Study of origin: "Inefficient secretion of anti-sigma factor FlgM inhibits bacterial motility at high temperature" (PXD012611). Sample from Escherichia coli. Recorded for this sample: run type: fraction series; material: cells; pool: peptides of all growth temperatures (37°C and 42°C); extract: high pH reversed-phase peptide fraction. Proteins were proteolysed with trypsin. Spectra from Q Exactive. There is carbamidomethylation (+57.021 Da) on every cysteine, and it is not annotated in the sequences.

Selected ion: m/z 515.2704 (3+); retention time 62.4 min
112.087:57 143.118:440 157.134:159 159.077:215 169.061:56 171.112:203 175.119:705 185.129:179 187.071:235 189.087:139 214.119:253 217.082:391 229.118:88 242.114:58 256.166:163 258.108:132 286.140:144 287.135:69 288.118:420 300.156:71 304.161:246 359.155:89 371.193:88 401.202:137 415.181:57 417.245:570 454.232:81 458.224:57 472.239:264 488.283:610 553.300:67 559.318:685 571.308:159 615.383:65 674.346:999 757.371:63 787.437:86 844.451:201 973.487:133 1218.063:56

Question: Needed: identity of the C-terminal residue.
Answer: That is arginine (R).

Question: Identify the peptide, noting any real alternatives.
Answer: TDALAVEGLDAAIER
Certainty: 99%

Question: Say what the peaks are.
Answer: 112.087 = imm(R-17) | 143.118 = int(AV-28) | 157.134 = int(AL-28) | 159.077 = int(DA-28) | 171.112 = int(AV) | 175.119 = y1 | 185.129 = int(AL) | 187.071 = int(DA) | 189.087 = a2 | 217.082 = b2 | 229.118 = int(VE) | 256.166 = int(ALA) | 258.108 = int(DAA) | 286.140 = int(VEG) | 287.135 = y2-17 | 288.118 = b3 | 300.156 = int(DAL) | 304.161 = y2 | 371.193 = int(DALA) | 401.202 = b4 | 415.181 = int(EGLD) | 417.245 = y3 | 454.232 = b5-18 | 472.239 = b5 | 488.283 = y4 | 553.300 = b6-18 | 559.318 = y5 | 571.308 = b6 | 674.346 = y6 | 757.371 = b8 | 787.437 = y7 | 844.451 = y8 | 973.487 = y9

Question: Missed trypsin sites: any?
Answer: None present.

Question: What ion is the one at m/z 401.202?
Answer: The ion observed at m/z 401.202 is b4. It represents the first 4 residues (TDAL), charge 1+.

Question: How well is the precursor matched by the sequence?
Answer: With a calculated m/z of 515.2703, the error comes to +0.3 ppm.

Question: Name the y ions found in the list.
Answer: y1, y2, y3, y4, y5, y6, y7, y8 and y9.